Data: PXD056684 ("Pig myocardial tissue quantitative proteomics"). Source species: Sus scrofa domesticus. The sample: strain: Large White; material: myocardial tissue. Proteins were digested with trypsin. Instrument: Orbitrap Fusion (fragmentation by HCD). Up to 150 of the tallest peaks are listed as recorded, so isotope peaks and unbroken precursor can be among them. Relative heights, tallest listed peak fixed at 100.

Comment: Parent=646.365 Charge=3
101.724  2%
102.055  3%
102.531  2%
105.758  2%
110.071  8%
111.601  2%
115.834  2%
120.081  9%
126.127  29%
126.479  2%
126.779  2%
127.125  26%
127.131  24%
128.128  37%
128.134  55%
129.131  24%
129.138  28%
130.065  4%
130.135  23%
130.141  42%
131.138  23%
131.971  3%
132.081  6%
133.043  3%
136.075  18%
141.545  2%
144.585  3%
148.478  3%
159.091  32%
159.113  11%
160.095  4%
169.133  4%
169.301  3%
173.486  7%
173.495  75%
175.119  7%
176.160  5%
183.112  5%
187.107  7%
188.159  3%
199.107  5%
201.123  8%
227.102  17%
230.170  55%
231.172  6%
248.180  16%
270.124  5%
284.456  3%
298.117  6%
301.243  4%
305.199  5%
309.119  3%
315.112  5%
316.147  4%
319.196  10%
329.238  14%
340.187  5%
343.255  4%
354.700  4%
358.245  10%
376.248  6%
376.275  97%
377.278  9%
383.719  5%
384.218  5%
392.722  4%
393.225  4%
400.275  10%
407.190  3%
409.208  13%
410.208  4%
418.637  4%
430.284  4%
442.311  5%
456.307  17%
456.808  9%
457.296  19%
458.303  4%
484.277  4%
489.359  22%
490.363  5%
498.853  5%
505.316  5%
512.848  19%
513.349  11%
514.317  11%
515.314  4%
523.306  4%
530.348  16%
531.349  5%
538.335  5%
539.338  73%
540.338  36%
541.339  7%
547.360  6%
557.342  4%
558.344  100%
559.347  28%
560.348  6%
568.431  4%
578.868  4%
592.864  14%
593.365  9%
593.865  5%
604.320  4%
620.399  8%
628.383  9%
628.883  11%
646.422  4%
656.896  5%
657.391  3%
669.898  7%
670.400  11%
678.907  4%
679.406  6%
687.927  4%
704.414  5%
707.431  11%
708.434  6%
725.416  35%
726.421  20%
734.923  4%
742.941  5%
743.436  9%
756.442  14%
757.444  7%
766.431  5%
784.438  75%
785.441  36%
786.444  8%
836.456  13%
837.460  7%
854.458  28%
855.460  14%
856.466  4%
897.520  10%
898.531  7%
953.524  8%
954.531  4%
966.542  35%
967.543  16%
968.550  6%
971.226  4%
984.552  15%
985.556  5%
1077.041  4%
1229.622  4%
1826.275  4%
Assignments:
102.055 → imm E
126.127 → reporter ion
127.125 → reporter ion
127.131 → reporter ion
128.128 → reporter ion
128.134 → reporter ion
129.131 → reporter ion
129.138 → reporter ion
130.135 → reporter ion
130.141 → reporter ion
131.138 → reporter ion
136.075 → imm Y
159.091 → imm W
159.113 → int SV-CO
160.095 → imm W iso1
183.112 → int LS-H2O
187.107 → int SV
199.107 → int TP
201.123 → int LS
227.102 → int PE
230.170 → whole tag
231.172 → whole tag iso1
301.243 → a1
316.147 → int SVE
329.238 → b1
340.187 → int PEL
354.700 → y3-NH3++
376.275 → y1
377.278 → y1 iso1
400.275 → b2
457.296 → b3
458.303 → b3 iso1
530.348 → a4
531.349 → a4 iso1
539.338 → y2
540.338 → y2 iso1
541.339 → y2 iso2
558.344 → b4
559.347 → b4 iso1
560.348 → b4 iso2
725.416 → y3
726.421 → y3 iso1
756.442 → a6
757.444 → a6 iso1
766.431 → b6-H2O
784.438 → b6
785.441 → b6 iso1
786.444 → b6 iso2
836.456 → y4-H2O
837.460 → y4-H2O iso1
854.458 → y4
855.460 → y4 iso1
856.466 → y4 iso2
897.520 → b7
898.531 → b7 iso1
953.524 → y5
954.531 → y5 iso1
966.542 → b8-H2O
967.543 → b8-H2O iso1
968.550 → b8-H2O iso2
984.552 → b8
985.556 → b8 iso1
Proposed sequence: [+229.1629]-VAGTPELSVEWYK[+229.1629]
Confidence: very strong
PTMs: a TMT 6/10/11-plex tag on the N-terminus and a TMT 6/10/11-plex tag on K13; Theoretical neutral mass: 1936.0712 Da; Matched intensity: 69%; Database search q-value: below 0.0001; Neutral mass: 1936.073 Da